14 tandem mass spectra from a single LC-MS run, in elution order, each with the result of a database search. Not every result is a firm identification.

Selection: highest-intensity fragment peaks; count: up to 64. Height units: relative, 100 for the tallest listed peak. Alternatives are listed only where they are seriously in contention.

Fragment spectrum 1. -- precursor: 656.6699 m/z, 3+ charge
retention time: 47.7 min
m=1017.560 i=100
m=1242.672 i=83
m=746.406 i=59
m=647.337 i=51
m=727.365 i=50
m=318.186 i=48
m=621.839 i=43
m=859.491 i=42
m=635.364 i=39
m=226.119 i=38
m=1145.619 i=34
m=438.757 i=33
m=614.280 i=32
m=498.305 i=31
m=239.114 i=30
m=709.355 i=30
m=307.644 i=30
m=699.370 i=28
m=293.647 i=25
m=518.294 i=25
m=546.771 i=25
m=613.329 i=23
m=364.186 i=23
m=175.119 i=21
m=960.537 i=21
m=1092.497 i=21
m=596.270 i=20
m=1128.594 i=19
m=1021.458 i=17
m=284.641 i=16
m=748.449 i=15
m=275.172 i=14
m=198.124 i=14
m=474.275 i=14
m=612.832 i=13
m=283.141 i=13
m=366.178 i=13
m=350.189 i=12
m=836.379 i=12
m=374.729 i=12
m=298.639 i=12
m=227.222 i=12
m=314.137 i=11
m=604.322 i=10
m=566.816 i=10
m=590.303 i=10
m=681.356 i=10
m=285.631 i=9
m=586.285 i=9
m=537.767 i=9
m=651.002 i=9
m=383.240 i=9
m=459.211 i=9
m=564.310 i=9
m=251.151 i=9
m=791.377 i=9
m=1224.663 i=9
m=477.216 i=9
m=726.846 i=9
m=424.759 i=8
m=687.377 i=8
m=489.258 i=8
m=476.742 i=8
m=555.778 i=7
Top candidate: REIVHIQAGQC[+45.9877]GNQIGAK
Match confidence: uncertain, 45%
Not ruled out: REIVHLQAGQC[+45.9877]GNQIGAK (uncertain, 45%)
Ion assignments under the best match:
y3	275.17
y7	687.38
y8	836.38
y10	1021.46
y11	1092.50
b4	498.31
b5	635.36
b5++	318.19
b6	748.45
b6++	374.73
b7++	438.76
b8++	474.28
b10++	566.82
b13++	726.85
y6-NH3	613.33
Probably co-isolated: HTHTHLPQGTLVETLER, charge 3, m/z 657.01; its peaks: y1 175.12, b2 239.11, y4 518.29, b5 614.28, y5 647.34, b6 727.37, y6 746.41, y7 859.49, y8 960.54, y9 1017.56, y10 1145.62, y11 1242.67

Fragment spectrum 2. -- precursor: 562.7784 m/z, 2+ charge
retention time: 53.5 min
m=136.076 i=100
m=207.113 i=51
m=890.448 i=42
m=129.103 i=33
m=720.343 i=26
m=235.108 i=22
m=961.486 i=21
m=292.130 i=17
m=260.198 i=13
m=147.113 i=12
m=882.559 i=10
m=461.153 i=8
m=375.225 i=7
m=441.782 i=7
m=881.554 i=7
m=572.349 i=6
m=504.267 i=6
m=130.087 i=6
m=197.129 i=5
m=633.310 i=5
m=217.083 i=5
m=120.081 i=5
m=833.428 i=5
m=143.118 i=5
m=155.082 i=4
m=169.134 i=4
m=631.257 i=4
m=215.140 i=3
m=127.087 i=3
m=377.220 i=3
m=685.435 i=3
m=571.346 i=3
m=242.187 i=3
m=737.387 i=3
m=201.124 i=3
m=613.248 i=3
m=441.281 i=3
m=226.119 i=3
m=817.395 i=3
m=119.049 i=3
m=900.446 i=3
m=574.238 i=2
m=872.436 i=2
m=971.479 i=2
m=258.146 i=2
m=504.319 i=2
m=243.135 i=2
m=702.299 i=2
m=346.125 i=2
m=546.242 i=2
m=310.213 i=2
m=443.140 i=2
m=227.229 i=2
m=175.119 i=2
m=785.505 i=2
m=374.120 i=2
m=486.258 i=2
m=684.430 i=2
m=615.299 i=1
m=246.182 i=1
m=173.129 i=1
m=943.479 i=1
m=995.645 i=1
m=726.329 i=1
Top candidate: YAGLSEEDLK
Match confidence: secure, 99%
Not ruled out: -
Matched intensity: 77%; Species: Danio rerio
Ion assignments:
y1	147.11
y2	260.20
y3	375.23
y4	504.27
y5	633.31
y6	720.34
y7	833.43
y8	890.45
y9	961.49
b2	235.11
b3	292.13
y1-H2O	129.10
y1-NH3	130.09
y2-H2O	242.19
y4-H2O	486.26
y5-H2O	615.30
y8-H2O	872.44
y9-H2O	943.48
a2	207.11
int(LS-CO)	173.13
int(LS)	201.12
int(SE)	217.08
int(GLS)	258.15
int(SEE)	346.13
int(EED)	374.12
int(SEED)	461.15
immonium Y	136.08
Probably co-isolated: GPAYGFSAEVK, charge 2, m/z 563.28; its peaks: b2 155.08, b3 226.12, y2 246.18, y7 737.39, y8 900.45, y9 971.48

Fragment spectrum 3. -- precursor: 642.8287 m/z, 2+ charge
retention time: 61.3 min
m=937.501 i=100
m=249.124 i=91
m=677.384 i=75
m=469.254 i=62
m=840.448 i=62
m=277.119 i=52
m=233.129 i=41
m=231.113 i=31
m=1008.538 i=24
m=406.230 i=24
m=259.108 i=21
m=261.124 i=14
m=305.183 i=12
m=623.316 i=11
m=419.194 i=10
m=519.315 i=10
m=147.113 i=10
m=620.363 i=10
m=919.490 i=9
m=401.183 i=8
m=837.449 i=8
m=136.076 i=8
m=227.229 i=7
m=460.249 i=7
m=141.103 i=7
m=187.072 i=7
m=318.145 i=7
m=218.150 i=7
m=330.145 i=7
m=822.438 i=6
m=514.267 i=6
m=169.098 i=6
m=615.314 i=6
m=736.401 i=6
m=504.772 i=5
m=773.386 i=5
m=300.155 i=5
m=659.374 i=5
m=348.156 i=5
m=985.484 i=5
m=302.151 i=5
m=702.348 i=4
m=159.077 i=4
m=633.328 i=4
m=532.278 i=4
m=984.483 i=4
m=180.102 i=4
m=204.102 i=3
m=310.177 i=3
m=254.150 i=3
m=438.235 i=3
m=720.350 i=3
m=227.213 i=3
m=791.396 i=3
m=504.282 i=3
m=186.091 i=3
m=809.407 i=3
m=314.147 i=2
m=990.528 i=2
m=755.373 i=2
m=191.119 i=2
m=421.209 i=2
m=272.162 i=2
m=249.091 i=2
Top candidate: EFAPYGTITSAK
Match confidence: secure, 99%
Not ruled out: -
Matched intensity: 82%; Species: Danio rerio
Ion assignments:
y1	147.11
y2	218.15
y3	305.18
y4	406.23
y5	519.32
y6	620.36
y7	677.38
y8	840.45
y9	937.50
y9++	469.25
y10	1008.54
y10++	504.77
b2	277.12
b3	348.16
y7-H2O	659.37
y8-H2O	822.44
y9-H2O	919.49
y9-H2O++	460.25
y10-H2O	990.53
b2-H2O	259.11
b3-H2O	330.15
a2	249.12
int(AP-CO)	141.10
int(GT)	159.08
int(AP)	169.10
int(PY-CO)	233.13
int(GTI-H2O)	254.15
int(PY)	261.12
int(GTI)	272.16
int(PYG)	318.15
int(PYGT)	419.19
int(PYGTI)	532.28
int(PYGTIT)	633.33
immonium Y	136.08
Probably co-isolated: DAIM[Oxidation]TIGQQYK, charge 2, m/z 642.32; its peaks: b2 187.07, b3 300.16, y2 310.18, y3 438.24, y5 623.32, y6 736.40, y7 837.45, y8 984.48

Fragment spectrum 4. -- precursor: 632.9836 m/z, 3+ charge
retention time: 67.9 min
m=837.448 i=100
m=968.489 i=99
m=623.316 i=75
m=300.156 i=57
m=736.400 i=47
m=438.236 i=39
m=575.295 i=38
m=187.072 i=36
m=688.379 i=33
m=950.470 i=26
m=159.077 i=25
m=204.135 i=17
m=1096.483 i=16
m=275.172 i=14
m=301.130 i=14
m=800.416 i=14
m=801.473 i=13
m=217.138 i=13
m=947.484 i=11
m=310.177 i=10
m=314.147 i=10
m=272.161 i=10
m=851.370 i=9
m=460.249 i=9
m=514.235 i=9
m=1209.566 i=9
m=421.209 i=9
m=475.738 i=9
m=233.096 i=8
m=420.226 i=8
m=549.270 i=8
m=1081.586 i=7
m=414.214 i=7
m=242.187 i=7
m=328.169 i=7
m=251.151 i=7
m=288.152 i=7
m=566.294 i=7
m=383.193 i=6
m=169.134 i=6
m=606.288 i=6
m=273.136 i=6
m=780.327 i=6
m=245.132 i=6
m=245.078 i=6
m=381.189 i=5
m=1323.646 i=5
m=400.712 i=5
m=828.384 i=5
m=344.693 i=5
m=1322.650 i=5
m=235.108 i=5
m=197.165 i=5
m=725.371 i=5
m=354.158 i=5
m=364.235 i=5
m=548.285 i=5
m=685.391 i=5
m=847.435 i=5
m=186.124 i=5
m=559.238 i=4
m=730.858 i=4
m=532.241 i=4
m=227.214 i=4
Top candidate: KLKDEADFC[+45.9877]IIHYAGK
Match confidence: probable, 90%
Not ruled out: -
Species: Danio rerio
Ion assignments:
y2	204.14
y3	275.17
y4	438.24
y5	575.30
y5++	288.15
y6	688.38
y6++	344.69
y8++	475.74
y9++	549.27
y14++	828.38
b2	242.19
b6	685.39
b7	800.42
b7++	400.71
b8	947.48
b9	1096.48
b10	1209.57
b11	1322.65
y2-H2O	186.12
y4-H2O	420.23
y4-NH3	421.21
int(IIH)	364.24
int(IHY)	414.21
b11 isotope	1323.65

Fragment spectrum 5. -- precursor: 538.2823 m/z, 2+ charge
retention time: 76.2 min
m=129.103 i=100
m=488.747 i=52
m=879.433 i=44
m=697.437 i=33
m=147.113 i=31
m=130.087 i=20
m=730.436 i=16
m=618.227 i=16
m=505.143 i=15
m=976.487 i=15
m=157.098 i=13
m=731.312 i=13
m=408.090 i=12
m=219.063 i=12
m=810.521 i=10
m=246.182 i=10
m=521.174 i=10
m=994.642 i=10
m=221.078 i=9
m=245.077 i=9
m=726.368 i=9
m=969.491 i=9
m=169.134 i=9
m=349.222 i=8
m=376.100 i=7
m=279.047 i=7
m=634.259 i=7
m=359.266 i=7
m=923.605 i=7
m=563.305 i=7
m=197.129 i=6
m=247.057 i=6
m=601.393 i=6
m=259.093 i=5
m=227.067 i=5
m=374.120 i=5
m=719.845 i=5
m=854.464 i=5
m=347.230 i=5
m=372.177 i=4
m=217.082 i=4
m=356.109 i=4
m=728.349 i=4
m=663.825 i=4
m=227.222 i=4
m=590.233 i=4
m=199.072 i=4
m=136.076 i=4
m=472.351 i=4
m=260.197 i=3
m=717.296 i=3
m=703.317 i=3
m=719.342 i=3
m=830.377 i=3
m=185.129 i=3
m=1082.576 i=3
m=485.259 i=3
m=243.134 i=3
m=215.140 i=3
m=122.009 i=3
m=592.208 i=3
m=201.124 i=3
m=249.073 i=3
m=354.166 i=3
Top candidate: VPC[+45.9877]EEILVK
Match confidence: probable, 90%
Not ruled out: -
Species: Danio rerio
Ion assignments:
y1	147.11
y2	246.18
y3	359.27
y4	472.35
y5	601.39
y6	730.44
y7	879.43
y8	976.49
y8++	488.75
b2	197.13
b6	717.30
b7	830.38
y1-H2O	129.10
y1-NH3	130.09
a2	169.13
int(EEI-H2O)	354.17
int(EEI)	372.18
int(PC[+45.9877]E)	376.10
int(C[+45.9877]EE)	408.09
int(EEIL)	485.26
int(PC[+45.9877]EE)	505.14
int(C[+45.9877]EEI)	521.17
int(PC[+45.9877]EEI)	618.23
int(PC[+45.9877]EEIL)	731.31
Probably co-isolated: GVEDELDKYSESLK, charge 3, m/z 537.93; its peaks: b2 157.10, y2 260.20, y3 347.23, y5 563.31, y6 726.37, y7 854.46, y8 969.49, y9 1082.58

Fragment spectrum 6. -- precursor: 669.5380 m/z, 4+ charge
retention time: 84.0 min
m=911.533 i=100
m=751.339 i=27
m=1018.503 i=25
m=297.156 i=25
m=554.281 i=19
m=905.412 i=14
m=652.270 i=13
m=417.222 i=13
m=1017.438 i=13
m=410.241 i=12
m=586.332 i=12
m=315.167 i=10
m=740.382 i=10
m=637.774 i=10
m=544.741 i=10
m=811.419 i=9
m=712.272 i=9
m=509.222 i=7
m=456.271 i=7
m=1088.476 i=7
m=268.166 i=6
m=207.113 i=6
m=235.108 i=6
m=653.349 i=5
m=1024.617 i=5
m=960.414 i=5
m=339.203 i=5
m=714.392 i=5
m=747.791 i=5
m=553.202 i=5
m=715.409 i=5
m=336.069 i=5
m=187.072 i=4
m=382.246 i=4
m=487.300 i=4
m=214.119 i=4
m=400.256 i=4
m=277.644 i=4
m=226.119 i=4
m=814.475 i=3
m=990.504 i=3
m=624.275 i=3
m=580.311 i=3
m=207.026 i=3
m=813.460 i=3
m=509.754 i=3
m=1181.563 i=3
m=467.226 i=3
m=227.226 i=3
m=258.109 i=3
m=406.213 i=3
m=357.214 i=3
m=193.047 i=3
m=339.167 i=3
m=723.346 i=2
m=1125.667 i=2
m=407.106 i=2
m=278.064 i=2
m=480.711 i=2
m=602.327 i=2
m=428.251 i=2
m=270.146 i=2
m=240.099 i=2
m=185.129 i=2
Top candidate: DGQDHVVPGLYAC[+45.9877]GEAGC[+45.9877]ASVHGANR
Match confidence: probable, 90%
Not ruled out: -
Species: Danio rerio
Ion assignments:
y4	417.22
y5	554.28
y5++	277.64
y6	653.35
y7	740.38
y8	811.42
y8++	406.21
y9	960.41
y9++	480.71
y10	1017.44
y10++	509.22
y11	1088.48
y11++	544.74
y13++	637.77
y14++	712.27
y15++	747.79
b5	553.20
b6	652.27
b7	751.34
b9	905.41
b10	1018.50
b10++	509.75
b11	1181.56
a6	624.28
a7	723.35
a10	990.50
int(GE)	187.07
int(C[+45.9877]G)	207.03
int(YA-CO)	207.11
int(YA)	235.11
int(GEA-H2O)	240.10
int(GEA)	258.11
int(PGL)	268.17
int(AC[+45.9877]G)	278.06
int(C[+45.9877]GE)	336.07
int(AC[+45.9877]GE)	407.11

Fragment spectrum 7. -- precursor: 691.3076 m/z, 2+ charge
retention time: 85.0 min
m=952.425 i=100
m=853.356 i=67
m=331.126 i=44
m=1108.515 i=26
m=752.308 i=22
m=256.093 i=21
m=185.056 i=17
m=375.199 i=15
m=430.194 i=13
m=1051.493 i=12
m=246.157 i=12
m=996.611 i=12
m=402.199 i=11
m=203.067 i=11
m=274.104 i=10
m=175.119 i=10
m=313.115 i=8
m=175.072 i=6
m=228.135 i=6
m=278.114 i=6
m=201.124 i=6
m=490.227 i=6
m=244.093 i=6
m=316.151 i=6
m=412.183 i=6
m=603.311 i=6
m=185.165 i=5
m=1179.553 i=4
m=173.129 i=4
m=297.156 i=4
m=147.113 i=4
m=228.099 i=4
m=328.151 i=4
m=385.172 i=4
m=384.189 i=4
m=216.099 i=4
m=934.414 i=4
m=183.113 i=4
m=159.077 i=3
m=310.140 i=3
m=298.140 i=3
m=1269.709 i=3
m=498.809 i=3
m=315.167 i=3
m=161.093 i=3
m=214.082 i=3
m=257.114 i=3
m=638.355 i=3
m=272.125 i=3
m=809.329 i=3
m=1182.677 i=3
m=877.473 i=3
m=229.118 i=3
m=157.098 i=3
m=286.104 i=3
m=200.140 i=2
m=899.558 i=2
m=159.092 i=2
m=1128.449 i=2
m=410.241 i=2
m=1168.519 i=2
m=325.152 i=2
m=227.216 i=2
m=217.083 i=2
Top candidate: DSAGVVTC[+45.9877]LDEAR
Match confidence: probable, 90%
Not ruled out: -
Species: Danio rerio
Ion assignments:
y1	175.12
y2	246.16
y3	375.20
y4	490.23
y5	603.31
y6	752.31
y7	853.36
y8	952.43
y9	1051.49
y10	1108.52
y11	1179.55
b2	203.07
b3	274.10
b4	331.13
b5	430.19
y8-H2O	934.41
b2-H2O	185.06
b3-H2O	256.09
b4-H2O	313.12
b5-H2O	412.18
a2	175.07
a5	402.20
int(GV)	157.10
int(SA)	159.08
int(VT-CO)	173.13
int(VT-H2O)	183.11
int(VT)	201.12
int(SAG)	216.10
int(AGV)	228.14
int(LD)	229.12
int(SAGV)	315.17

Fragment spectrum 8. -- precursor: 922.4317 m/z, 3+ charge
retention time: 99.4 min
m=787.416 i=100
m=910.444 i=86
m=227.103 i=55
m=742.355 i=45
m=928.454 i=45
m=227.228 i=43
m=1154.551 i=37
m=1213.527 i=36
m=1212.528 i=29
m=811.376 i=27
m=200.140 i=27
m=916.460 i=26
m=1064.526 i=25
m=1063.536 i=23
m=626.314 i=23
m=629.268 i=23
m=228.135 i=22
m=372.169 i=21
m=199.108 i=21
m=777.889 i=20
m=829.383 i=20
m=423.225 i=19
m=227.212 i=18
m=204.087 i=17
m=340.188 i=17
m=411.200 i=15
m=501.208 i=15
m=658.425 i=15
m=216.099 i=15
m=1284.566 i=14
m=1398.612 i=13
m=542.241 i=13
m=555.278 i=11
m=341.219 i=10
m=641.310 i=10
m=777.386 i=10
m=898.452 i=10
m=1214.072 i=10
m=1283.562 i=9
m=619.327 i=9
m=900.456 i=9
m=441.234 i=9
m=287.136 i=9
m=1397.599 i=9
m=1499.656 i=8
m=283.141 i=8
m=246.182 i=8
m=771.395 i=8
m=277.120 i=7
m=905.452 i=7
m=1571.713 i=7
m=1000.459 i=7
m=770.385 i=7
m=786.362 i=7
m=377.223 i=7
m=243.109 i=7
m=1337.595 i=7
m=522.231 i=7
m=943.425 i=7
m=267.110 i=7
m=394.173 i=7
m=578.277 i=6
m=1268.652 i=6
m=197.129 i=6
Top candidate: AYHEQLSVPEITNAC[+45.9877]FEPANQMVK
Match confidence: probable, 90%
Not ruled out: -
Species: Danio rerio
Ion assignments:
y2	246.18
y3	377.22
y5	619.33
y7	787.42
y8	916.46
y9	1063.54
y10	1212.53
y11	1283.56
y12	1397.60
b3	372.17
b4	501.21
b5	629.27
b6	742.36
b7	829.38
b8	928.45
b10	1154.55
b14++	777.39
y7-NH3	770.39
y8-H2O	898.45
b7-H2O	811.38
b8-H2O	910.44
a8	900.46
int(VP)	197.13
int(PE-CO)	199.11
int(TN)	216.10
int(PE)	227.10
int(NQ)	243.11
int(HE)	267.11
int(FE)	277.12
int(PAN)	283.14
int(TNA)	287.14
int(PEI)	340.19
int(PANQ)	411.20
int(PEIT)	441.23
int(PANQM)	542.24
int(PEITN)	555.28
int(PEITNA)	626.31
int(PANQMV)	641.31
y10 isotope	1213.53
y11 isotope	1284.57
y12 isotope	1398.61

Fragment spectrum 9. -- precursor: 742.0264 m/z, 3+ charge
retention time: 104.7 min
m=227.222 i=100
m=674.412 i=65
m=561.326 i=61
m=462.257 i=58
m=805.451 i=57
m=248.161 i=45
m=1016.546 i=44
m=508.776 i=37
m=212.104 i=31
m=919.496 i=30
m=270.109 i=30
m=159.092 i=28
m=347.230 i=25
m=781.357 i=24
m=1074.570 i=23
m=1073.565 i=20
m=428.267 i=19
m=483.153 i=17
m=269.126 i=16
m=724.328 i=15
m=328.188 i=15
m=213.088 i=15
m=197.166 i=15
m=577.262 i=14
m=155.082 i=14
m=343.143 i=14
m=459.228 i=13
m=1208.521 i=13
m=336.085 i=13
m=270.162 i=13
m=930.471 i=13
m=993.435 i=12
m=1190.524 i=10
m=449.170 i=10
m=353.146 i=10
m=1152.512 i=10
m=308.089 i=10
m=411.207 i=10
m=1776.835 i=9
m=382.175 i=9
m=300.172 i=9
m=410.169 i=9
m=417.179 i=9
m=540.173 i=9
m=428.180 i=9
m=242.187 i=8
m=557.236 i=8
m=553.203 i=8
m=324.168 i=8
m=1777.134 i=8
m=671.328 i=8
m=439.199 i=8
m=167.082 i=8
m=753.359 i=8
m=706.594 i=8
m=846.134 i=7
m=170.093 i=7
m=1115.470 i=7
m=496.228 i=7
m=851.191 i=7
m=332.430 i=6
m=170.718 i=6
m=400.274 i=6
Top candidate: KIWC[+45.9877]FGPDGTGPNMLVDVTK
Match confidence: probable, 90%
Not ruled out: -
Species: Danio rerio
Ion assignments:
y2	248.16
y3	347.23
y4	462.26
y5	561.33
y6	674.41
y7	805.45
y8	919.50
y9	1016.55
y9++	508.78
y10	1073.57
b2	242.19
b3	428.27
b4	577.26
b5	724.33
b6	781.36
b8	993.44
b11	1208.52
b6-H2O++	382.18
b11-H2O	1190.52
a3	400.27
a6	753.36
int(GP)	155.08
int(PN)	212.10
int(PD)	213.09
int(GPN)	269.13
int(GPD)	270.11
int(IW)	300.17
int(WC[+45.9877]-CO)	308.09
int(LVD)	328.19
int(WC[+45.9877])	336.09
int(PNM)	343.14
int(FGPD)	417.18
int(PDGTG)	428.18
int(IWC[+45.9877])	449.17
int(MLVD)	459.23
int(WC[+45.9877]F)	483.15
int(WC[+45.9877]FG)	540.17
immonium W	159.09
y10 isotope	1074.57

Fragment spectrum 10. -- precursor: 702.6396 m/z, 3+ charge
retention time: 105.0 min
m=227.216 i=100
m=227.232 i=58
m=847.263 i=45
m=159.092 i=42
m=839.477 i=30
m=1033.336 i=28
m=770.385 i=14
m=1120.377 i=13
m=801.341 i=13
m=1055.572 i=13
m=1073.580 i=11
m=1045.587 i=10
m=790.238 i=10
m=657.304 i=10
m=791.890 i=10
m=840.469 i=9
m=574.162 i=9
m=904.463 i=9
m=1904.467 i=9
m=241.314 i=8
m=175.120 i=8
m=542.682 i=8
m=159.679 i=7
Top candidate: ALRLDVGNFSWGSEC[+45.9877]C[+45.9877]TR
Match confidence: probable, 90%
Not ruled out: -
Species: Danio rerio
Ion assignments:
y1	175.12
y4	574.16
y6	790.24
y7	847.26
y8	1033.34
y9	1120.38
b8	839.48
b10	1073.58
b10-H2O	1055.57
a10	1045.59
immonium W	159.09

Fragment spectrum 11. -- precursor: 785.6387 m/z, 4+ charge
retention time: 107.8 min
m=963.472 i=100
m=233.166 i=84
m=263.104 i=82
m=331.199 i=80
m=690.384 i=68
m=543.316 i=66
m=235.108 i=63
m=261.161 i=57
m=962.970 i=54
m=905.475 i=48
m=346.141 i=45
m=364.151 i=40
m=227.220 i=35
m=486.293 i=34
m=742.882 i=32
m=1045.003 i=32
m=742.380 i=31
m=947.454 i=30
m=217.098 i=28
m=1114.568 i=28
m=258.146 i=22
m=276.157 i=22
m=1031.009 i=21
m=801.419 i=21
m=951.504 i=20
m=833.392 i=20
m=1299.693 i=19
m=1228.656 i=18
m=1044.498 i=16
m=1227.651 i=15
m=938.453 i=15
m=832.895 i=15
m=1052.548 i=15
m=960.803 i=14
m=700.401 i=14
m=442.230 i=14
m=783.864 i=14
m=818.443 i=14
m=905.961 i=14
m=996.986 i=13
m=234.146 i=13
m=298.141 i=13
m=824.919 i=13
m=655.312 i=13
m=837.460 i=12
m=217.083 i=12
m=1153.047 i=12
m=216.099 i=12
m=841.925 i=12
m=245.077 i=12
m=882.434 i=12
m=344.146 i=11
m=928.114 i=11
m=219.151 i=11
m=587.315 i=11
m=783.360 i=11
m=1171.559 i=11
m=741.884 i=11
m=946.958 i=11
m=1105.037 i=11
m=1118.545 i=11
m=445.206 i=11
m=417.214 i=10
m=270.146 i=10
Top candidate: IFVGGLKDDIEDEHLQDYFSQFGPIEK
Match confidence: probable, 90%
Not ruled out: -
Matched intensity: 41%; Species: Danio rerio
Ion assignments:
y2	276.16
y4	486.29
y5	543.32
y6	690.38
y7	818.44
y8	905.48
y9	1052.55
b2	261.16
b17++	962.97
b18++	1044.50
y2-H2O	258.15
y7-NH3	801.42
b20-NH3++	1153.05
a2	233.17
int(DDI)	344.15
b17++ isotope	963.47
b18++ isotope	1045.00

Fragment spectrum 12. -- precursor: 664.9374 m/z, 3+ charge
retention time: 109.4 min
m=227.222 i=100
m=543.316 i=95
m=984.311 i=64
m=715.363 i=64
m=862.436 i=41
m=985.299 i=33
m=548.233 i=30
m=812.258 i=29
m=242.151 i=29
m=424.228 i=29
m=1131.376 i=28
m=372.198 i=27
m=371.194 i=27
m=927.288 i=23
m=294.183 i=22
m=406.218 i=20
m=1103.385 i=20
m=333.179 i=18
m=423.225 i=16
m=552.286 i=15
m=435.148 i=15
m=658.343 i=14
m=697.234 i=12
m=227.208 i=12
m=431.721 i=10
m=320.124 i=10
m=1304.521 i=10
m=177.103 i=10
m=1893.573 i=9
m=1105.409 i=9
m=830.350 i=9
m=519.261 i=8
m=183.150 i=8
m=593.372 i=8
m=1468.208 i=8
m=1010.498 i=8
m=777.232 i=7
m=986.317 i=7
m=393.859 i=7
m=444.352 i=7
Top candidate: RC[+45.9877]ELC[+45.9877]DDGFFGDPLGEK
Match confidence: probable, 90%
Not ruled out: -
Species: Danio rerio
Ion assignments:
y3	333.18
y5	543.32
y6	658.34
y7	715.36
y8	862.44
y8++	431.72
b3	435.15
b4	548.23
b5	697.23
b6	812.26
b7	927.29
b8	984.31
b9	1131.38
a9	1103.39
int(DGF)	320.12

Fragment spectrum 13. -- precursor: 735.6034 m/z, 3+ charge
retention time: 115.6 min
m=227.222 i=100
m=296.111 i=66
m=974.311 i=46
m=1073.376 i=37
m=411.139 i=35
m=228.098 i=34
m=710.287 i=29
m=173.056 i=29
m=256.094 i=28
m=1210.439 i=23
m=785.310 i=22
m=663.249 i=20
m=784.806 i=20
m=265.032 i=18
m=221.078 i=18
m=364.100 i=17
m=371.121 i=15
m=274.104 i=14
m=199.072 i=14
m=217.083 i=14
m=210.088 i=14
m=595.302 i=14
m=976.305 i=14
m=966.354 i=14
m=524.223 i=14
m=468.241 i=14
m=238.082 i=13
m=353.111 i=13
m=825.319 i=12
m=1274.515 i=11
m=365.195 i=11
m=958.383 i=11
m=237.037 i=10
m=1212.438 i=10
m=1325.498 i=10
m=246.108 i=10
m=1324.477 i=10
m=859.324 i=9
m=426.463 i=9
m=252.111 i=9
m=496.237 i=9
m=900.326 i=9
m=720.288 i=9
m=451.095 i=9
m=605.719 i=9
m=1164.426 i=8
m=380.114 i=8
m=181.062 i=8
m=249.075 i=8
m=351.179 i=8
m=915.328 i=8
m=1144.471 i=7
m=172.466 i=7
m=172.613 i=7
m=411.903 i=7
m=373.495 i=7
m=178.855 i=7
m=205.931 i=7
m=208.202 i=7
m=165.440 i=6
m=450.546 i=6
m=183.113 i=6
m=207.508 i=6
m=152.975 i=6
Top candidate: DGTDC[+45.9877]VMLNHVC[+45.9877]DGELDC[+45.9877]K
Match confidence: probable, 90%
Not ruled out: -
Species: Danio rerio
Ion assignments:
y2	296.11
y3	411.14
y4	524.22
y6	710.29
y7	825.32
y8	974.31
y9	1073.38
y10	1210.44
y10++	605.72
y11	1324.48
y13++	784.81
y16++	966.35
b2	173.06
b3	274.10
y15-NH3++	900.33
b3-H2O	256.09
b4-H2O	371.12
a3	246.11
int(TD-H2O)	199.07
int(TD)	217.08
int(C[+45.9877]V-CO)	221.08
int(DC[+45.9877]-CO)	237.04
int(C[+45.9877]V)	249.08
int(NH)	252.11
int(DC[+45.9877])	265.03
int(NHV)	351.18
int(DC[+45.9877]V)	364.10
int(LNH)	365.20
int(C[+45.9877]VM)	380.11
int(C[+45.9877]DGE)	451.10
int(MLNH)	496.24
y13++ isotope	785.31

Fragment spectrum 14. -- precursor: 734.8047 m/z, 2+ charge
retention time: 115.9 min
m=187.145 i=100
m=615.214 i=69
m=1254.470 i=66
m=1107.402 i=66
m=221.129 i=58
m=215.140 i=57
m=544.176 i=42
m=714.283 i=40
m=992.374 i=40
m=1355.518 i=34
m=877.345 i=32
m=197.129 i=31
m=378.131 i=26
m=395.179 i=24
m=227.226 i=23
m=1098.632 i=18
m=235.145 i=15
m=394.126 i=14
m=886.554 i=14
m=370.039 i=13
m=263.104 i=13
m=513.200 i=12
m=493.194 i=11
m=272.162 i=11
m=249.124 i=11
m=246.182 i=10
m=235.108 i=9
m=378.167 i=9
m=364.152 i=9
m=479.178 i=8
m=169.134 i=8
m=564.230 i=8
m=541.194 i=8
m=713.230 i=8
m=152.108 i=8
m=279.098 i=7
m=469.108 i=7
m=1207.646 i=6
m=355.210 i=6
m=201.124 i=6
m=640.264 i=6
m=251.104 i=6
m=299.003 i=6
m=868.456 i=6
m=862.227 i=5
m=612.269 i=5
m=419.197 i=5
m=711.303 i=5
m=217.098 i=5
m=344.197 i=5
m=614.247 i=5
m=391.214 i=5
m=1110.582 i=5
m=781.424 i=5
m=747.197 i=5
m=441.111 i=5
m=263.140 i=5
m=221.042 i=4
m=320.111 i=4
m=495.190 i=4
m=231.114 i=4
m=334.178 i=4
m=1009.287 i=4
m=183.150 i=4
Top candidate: ITFDDYVAC[+45.9877]C[+45.9877]VK
Match confidence: probable, 90%
Not ruled out: -
Species: Danio rerio
Ion assignments:
y2	246.18
y3	395.18
y4	544.18
y5	615.21
y6	714.28
y7	877.35
y8	992.37
y9	1107.40
y10	1254.47
y11	1355.52
b2	215.14
b2-H2O	197.13
b3-H2O	344.20
a2	187.15
int(AC[+45.9877])	221.04
int(TF-CO)	221.13
int(TF-H2O)	231.11
int(FD-CO)	235.11
int(YV-CO)	235.15
int(TF)	249.12
int(DY-CO)	251.10
int(FD)	263.10
int(YV)	263.14
int(DY)	279.10
int(C[+45.9877]C[+45.9877])	299.00
int(VAC[+45.9877])	320.11
int(YVA)	334.18
int(TFD)	364.15
int(AC[+45.9877]C[+45.9877])	370.04
int(FDD)	378.13
int(DYV)	378.17
int(DDY)	394.13
int(VAC[+45.9877]C[+45.9877])	469.11
int(TFDD)	479.18
int(DDYV)	493.19
int(FDDY)	541.19

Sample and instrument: The specimen is from Danio rerio. Anti-GFP agarose immunoprecipitation from oocyte or embryo lysates, on-bead tryptic digestion; nanoLC (PepMap C18, 120 min gradient) on Orbitrap Exploris 480 or Orbitrap Eclipse with FAIMS, data-dependent acquisition. Proteolysis was carried out with trypsin. Ions fragmented via HCD.